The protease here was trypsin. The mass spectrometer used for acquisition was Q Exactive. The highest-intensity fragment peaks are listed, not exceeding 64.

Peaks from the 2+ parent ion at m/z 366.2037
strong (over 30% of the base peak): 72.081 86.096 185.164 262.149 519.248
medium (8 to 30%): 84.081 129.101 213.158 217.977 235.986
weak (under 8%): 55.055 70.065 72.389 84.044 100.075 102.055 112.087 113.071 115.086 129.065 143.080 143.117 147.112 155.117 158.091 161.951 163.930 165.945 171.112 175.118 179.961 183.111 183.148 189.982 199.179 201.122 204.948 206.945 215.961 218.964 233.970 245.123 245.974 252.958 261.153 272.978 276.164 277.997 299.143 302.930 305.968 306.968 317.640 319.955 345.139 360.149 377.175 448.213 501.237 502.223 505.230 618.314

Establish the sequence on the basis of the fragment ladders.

In neutral form, the 2+ precursor at m/z 366.2037 has a mass of 730.393 Da.

y fragments, read from the C-terminus, starting with one water and one proton (19.018):
y1 175.118: +156.100 = R
y2 262.149: +87.031 = S
y3 377.175: +115.026 = D
y4 448.213: +71.038 = A
y5 519.248: +71.035 = A
y6 618.314: +99.066 = V
Subtracting the last y ion from MH+: 113.09 = L/I

With a calculated mass of 730.397 Da, LVAADSR is the matched peptide. The ladders do not distinguish L from I.

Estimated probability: 99%
What each peak is: 72.081 = imm V; 86.096 = imm L/I; 112.087 = imm R-NH3; 115.086 = AA-CO internal; 143.080 = AA internal; 143.117 = VA-CO internal; 158.091 = y1-NH3; 171.112 = VA internal; 175.118 = y1; 185.164 = a2; 213.158 = b2; 245.123 = y2-NH3; 262.149 = y2; 345.139 = AADS internal; 360.149 = y3-NH3; 377.175 = y3; 448.213 = y4; 501.237 = y5-H2O; 502.223 = y5-NH3; 519.248 = y5; 618.314 = y6